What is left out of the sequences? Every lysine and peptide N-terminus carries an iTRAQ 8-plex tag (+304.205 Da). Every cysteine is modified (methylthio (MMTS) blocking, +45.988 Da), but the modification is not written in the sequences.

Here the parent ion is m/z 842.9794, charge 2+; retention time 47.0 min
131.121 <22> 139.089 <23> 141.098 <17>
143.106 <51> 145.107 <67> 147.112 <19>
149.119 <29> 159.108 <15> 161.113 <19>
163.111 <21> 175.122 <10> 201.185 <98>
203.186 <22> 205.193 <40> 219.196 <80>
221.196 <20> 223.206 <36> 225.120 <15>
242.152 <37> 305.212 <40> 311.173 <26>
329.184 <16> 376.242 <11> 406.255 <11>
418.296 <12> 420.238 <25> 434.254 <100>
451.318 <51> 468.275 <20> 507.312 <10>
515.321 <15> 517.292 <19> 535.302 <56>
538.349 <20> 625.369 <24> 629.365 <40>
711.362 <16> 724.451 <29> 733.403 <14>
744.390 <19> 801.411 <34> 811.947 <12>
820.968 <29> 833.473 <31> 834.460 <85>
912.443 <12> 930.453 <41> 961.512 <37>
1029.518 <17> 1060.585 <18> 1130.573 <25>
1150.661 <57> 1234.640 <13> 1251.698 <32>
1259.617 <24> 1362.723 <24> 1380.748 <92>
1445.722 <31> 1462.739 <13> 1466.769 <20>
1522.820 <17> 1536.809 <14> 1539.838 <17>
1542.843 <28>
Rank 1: ETPTIDVSSK (confidence 99%)
Chemical formula: C59[13C]14H125N17[15N]2O25; Theoretical neutral mass: 1683.9504 Da; Cleavages seen: 8 of 9; Cleavage: one end was not made by the enzyme; Order not shown by the fragments: P3-T4
Peak identities:
ion	m/z
b1	434.254
parent-NH3²⁺	834.460
y8	1150.661
b2	535.302
y1	451.318
tag ion	305.212
b6	961.512
y9	1251.698
y4	724.451
y5²⁺	420.238
y2	538.349
y6-NH3²⁺	468.275
b2-H2O	517.292
b7	1060.585
b4	733.403
b9	1234.640
a1	406.255
a2	507.312

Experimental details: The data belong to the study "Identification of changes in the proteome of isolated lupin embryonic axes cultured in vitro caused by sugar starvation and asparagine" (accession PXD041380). The study covers Lupinus albus and Lupinus mutabilis. The sample: material: embryonic axes; time: 96 h in vitro culture; medium: Heller medium. Digested with trypsin. For these measurements the instrument was Q Exactive.